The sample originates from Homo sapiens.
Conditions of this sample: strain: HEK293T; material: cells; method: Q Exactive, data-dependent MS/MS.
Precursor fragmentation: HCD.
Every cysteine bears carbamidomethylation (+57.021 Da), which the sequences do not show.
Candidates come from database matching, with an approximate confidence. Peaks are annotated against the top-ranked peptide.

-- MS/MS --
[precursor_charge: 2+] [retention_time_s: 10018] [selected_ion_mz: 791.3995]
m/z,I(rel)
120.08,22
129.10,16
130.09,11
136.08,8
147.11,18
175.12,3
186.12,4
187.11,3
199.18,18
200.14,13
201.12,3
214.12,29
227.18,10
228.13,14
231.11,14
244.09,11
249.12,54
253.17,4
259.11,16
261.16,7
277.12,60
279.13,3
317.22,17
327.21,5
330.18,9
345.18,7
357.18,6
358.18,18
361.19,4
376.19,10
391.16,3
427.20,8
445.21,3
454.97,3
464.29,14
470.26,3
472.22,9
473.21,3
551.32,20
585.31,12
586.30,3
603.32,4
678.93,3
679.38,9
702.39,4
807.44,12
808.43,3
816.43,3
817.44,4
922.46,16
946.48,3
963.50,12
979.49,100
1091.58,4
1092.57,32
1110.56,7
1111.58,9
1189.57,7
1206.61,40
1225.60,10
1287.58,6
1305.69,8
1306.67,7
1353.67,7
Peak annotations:
147.11 y1 +K
317.22 y3 +GI
464.29 y4 +F
551.32 y5 +S
679.38 y6 +Q
807.44 y7 +Q
922.46 y8 +D
979.49 y9 +G
1092.57 y10 +L
1206.61 y11 +N
1305.69 y12 +V
277.12 b2 +EF
376.19 b3 +V
603.32 b5 +NL
129.10 y1-H2O
130.09 y1-NH3
259.11 b2-H2O
358.18 b3-H2O
472.22 b4-H2O
585.31 b5-H2O
249.12 a2
186.12 internal VN-CO
200.14 internal NL-CO
214.12 internal VN
228.13 internal NL
244.09 internal DQ
327.21 internal VNL
361.19 internal FVN
120.08 Imm-F
Putative IDs:
1) EFVNLGDQQSFGIK: 99%
Modifications: none; Calculated monoisotopic mass: 1580.7835 Da; Share of listed intensity explained: 74%; Protein match: Importin-5 (IPO5, O00410); Position in protein: 658-671; Precursor neutral mass: 1580.784 Da; Stretches of unproven order: E1-F2, G12-I13